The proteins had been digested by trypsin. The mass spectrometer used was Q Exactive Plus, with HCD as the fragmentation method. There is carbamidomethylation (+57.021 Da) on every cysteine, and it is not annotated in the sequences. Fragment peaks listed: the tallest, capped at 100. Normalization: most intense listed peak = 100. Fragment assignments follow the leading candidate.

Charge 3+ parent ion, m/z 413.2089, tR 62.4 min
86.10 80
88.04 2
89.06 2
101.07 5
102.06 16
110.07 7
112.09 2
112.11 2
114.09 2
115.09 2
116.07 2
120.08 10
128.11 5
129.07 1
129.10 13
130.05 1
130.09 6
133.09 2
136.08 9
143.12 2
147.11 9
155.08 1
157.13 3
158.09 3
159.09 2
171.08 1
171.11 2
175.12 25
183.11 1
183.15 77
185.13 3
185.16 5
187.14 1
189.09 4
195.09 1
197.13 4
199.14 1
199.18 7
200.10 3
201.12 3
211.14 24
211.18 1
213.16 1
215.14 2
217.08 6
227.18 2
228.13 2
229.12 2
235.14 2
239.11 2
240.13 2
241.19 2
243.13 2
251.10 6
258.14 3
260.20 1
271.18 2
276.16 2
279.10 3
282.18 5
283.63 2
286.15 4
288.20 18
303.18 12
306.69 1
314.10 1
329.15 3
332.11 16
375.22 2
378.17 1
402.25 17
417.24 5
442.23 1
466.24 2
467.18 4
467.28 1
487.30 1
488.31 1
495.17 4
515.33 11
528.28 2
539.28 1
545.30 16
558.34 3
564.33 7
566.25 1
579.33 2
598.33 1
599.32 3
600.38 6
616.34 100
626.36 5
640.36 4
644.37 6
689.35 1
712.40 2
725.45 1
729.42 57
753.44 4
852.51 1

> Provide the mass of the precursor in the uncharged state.
Using (m/z − 1.00728) × 3, the mass is 1236.605 Da.

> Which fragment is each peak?
175.12 is y1, 303.18 is y2, 402.25 is y3, 515.33 is y4, 644.37 is y5, 217.08 is b2, 332.11 is b3, 495.17 is b4, 158.09 is y1-17, 286.15 is y2-17, 626.36 is y5-18, 314.10 is b3-18, 189.09 is a2, 467.18 is a4, 378.17 is DYV internal, 86.10 is imm L/I, 88.04 is imm D, 101.07 is imm Q, 102.06 is imm E, 112.09 is imm R-17, 136.08 is imm Y

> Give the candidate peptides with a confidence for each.
SEDYVELVQR [99%]

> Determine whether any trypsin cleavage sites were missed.
Missed cleavages: none.

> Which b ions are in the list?
b2, b3 and b4.

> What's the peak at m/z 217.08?
m/z 217.08, ion b2, the first 2 residues (SE), charge 1+.